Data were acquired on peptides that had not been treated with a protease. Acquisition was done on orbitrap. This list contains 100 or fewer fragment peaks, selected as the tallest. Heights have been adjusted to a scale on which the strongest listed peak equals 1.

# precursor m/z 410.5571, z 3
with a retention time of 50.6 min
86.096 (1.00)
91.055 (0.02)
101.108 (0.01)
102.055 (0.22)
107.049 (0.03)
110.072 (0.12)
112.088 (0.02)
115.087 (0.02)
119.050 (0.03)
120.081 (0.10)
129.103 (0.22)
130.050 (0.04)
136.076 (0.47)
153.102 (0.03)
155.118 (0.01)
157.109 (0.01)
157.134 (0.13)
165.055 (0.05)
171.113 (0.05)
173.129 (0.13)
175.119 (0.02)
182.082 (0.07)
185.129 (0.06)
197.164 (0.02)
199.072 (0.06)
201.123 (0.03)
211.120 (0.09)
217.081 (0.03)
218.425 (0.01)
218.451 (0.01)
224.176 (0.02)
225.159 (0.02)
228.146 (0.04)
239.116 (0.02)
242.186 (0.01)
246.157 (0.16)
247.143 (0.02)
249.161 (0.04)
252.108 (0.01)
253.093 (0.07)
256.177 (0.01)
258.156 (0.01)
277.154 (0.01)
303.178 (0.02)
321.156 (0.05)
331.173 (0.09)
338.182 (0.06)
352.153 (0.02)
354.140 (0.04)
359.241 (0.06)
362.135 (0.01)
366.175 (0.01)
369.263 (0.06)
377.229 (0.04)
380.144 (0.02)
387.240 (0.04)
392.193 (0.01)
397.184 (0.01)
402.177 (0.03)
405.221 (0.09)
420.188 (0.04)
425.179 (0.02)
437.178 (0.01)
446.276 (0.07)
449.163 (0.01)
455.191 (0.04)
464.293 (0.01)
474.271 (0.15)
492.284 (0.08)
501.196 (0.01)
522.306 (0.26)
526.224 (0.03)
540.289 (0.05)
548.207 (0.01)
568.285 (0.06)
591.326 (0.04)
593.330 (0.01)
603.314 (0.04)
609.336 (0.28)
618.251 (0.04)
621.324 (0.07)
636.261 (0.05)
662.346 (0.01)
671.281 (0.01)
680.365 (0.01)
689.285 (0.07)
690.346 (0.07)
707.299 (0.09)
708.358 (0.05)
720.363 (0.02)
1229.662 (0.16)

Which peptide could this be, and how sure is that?
KLYSESLARY
Estimated confidence: 99%

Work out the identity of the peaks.
86.10 → Imm-L/I
101.11 → a1
102.06 → Imm-E
112.09 → Imm-R-NH3
136.08 → Imm-Y
157.13 → int(LA-CO)
173.13 → int(SL-CO)
182.08 → y1
185.13 → int(LA)
199.07 → int(SE-H2O)
201.12 → int(SL)
217.08 → int(SE)
224.18 → b2-H2O
225.16 → b2-NH3
228.15 → int(AR)
242.19 → b2
249.16 → int(LY-CO)
277.15 → int(LY)
321.16 → y2-NH3
338.18 → y2
362.14 → int(YSE-H2O)
380.14 → int(YSE)
387.24 → b3-H2O
392.19 → y3-NH3
474.27 → b4-H2O
492.28 → b4
522.31 → y4
591.33 → y5-H2O
593.33 → a5
603.31 → b5-H2O
609.34 → y5
621.32 → b5
680.37 → a6
690.35 → b6-H2O
708.36 → b6
720.36 → y6-H2O
1229.66 → precursor